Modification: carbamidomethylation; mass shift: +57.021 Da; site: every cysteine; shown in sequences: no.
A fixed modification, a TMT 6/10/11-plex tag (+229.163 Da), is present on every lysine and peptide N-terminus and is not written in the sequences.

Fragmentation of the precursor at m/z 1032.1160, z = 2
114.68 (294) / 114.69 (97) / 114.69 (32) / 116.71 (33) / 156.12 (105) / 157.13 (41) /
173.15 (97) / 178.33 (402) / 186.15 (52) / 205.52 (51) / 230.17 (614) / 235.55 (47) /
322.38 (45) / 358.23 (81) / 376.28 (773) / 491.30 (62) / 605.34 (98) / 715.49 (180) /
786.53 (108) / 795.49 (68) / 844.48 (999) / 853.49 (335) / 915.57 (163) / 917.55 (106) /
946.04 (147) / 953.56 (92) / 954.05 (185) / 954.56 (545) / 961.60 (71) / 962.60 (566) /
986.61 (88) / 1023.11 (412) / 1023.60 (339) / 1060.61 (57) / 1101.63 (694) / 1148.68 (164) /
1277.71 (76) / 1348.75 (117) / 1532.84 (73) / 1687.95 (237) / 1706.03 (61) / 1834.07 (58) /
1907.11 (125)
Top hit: QKAEADKNDK
Certainty: 0.99
Other possibilities: none
Mods: only the fixed ones
Elemental formula: C78[13C]16H159N19[15N]4O27
Matched intensity: 65%
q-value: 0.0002
Precursor neutral mass: 2062.217 Da
Labelled peaks: 230.17 is tag ion, 358.23 is b1, 376.28 is y1, 491.30 is y2, 605.34 is y3, 715.49 is b2, 786.53 is b3, 844.48 is b9 2+, 915.57 is b4, 962.60 is y4, 986.61 is b5, 1023.11 is parent-H2O 2+, 1023.60 is parent-NH3 2+, 1060.61 is y5-NH3, 1101.63 is b6, 1148.68 is y6, 1277.71 is y7, 1348.75 is y8, 1687.95 is b9

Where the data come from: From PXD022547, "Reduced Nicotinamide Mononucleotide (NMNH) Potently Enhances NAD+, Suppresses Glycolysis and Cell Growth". Derived from Homo sapiens. The sample: material: cultured cells. Digestion protease: trypsin. Instrument: Orbitrap Fusion Lumos; fragmentation: HCD.